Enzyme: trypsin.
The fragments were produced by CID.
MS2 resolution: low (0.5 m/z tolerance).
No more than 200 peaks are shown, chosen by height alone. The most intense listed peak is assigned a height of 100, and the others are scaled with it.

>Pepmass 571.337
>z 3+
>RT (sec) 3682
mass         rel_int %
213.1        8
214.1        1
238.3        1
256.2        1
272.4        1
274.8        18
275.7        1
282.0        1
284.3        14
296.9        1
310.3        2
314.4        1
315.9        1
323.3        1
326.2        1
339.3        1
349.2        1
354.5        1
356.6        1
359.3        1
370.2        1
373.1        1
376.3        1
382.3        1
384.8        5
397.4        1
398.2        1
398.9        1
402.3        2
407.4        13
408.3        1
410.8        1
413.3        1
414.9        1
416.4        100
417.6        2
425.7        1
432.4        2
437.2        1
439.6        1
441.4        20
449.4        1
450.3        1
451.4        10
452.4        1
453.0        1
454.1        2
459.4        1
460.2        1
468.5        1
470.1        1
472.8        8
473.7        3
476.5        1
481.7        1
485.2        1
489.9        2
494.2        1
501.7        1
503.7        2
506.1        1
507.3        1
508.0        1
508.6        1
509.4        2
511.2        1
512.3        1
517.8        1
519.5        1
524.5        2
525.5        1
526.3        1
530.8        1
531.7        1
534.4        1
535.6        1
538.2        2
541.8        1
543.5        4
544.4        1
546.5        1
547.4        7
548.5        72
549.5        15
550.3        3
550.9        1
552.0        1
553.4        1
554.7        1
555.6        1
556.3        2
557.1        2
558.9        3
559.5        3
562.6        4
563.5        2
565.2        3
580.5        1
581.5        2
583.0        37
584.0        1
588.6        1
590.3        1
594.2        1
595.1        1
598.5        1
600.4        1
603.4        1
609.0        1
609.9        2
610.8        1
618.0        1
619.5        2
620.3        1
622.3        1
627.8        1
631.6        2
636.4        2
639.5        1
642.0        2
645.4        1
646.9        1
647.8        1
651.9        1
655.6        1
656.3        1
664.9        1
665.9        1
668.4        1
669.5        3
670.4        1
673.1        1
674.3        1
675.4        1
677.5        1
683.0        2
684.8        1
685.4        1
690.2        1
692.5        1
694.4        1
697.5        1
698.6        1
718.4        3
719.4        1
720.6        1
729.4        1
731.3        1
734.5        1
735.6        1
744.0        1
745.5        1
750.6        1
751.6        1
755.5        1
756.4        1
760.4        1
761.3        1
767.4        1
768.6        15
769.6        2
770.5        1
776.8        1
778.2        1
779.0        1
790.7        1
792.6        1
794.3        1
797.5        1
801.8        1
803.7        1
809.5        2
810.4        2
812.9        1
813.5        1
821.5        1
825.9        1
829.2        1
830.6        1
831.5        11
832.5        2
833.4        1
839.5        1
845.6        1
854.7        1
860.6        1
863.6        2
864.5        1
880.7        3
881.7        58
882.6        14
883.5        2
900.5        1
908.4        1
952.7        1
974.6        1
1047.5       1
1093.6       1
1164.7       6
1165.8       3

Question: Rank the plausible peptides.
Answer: (tmtpro)-YGSGVLPDAPK(tmtpro) (confidence 0.99)

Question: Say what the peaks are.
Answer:
451.4 y1 +K(tmtpro)
548.5 y2 +P
274.8 y2++
619.5 y3 +A
831.5 y5 +PD
416.4 y5++
472.8 y6++ +L
669.5 b4
768.6 b5 +V
384.8 b5++
881.7 b6 +L
441.4 b6++
489.9 b7++ +P
547.4 b8++ +D
1164.7 b9 +A
583.0 b9++
631.6 b10++ +P
407.4 y5-H2O++
452.4 y1 isotope
549.5 y2 isotope
670.4 b4 isotope
769.6 b5 isotope
832.5 y5 isotope
882.6 b6 isotope
1165.8 b9 isotope

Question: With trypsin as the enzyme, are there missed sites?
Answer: There are none.